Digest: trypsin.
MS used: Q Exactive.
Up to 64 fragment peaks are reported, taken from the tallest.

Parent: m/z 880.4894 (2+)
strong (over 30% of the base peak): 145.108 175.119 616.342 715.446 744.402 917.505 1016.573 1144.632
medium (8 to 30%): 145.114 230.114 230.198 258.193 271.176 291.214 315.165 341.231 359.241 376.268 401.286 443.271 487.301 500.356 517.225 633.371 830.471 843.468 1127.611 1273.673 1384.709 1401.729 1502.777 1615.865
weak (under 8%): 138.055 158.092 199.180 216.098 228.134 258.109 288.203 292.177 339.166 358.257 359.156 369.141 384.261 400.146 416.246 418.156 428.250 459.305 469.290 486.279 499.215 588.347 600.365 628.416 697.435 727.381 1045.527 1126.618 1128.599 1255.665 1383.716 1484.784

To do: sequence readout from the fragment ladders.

Taking the precursor at m/z 880.4894 with its charge of 2+, we get a neutral mass of 1758.964 Da.

y ladder (C-terminus first), start = water + proton (19.018):
y1 175.119: +156.101 = R
y2 288.203: +113.084 = L/I
y3 401.286: +113.083 = L/I
y4 500.356: +99.070 = V
y5 628.416: +128.060 = Q
y6 715.446: +87.030 = S
y7 830.471: +115.025 = D
y8 917.505: +87.034 = S
y9 1016.573: +99.068 = V
y10 1144.632: +128.059 = Q
y11 1273.673: +129.041 = E
y12 1401.729: +128.056 = Q
y13 1502.777: +101.048 = T
Gap between the last y ion and the whole peptide (MH+): 257.19 = L/I with the terminal +144.10

b series, reading in from the N-terminus, initial value a proton (1.007):
b1 258.193: +257.186 = L/I with the terminal +144.10
b2 359.241: +101.048 = T
b3 487.301: +128.060 = Q
b4 616.342: +129.041 = E
b5 744.402: +128.060 = Q
b6 843.468: +99.066 = V
b8 1045.527: +202.059 = possibly A + M, or D + S (order not shown)

So the match is [iTRAQ4plex]-LTQEQVSDSQVLIR, and its mass works out to 1758.960 Da. The ladders do not distinguish L from I.

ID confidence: almost certain, 99%
Ions assigned: 175.119 = y1, 288.203 = y2, 401.286 = y3, 500.356 = y4, 628.416 = y5, 715.446 = y6, 830.471 = y7, 917.505 = y8, 1016.573 = y9, 1144.632 = y10, 1273.673 = y11, 1401.729 = y12, 1502.777 = y13, 258.193 = b1, 359.241 = b2, 487.301 = b3, 616.342 = b4, 744.402 = b5, 843.468 = b6, 1045.527 = b8, 158.092 = y1-NH3, 271.176 = y2-NH3, 384.261 = y3-NH3, 697.435 = y6-H2O, 1126.618 = y10-H2O, 1127.611 = y10-NH3, 1255.665 = y11-H2O, 1383.716 = y12-H2O, 1384.709 = y12-NH3, 341.231 = b2-H2O, 469.290 = b3-H2O, 727.381 = b5-NH3, 230.198 = a1, 459.305 = a3, 588.347 = a4, 216.098 = internal-SQ, 228.134 = internal-QV, 230.114 = internal-TQ, 258.109 = internal-QE, 315.165 = internal-QVS, 359.156 = internal-TQE, 418.156 = internal-SDSQ, 428.250 = internal-SQVL, 145.108 = tag ion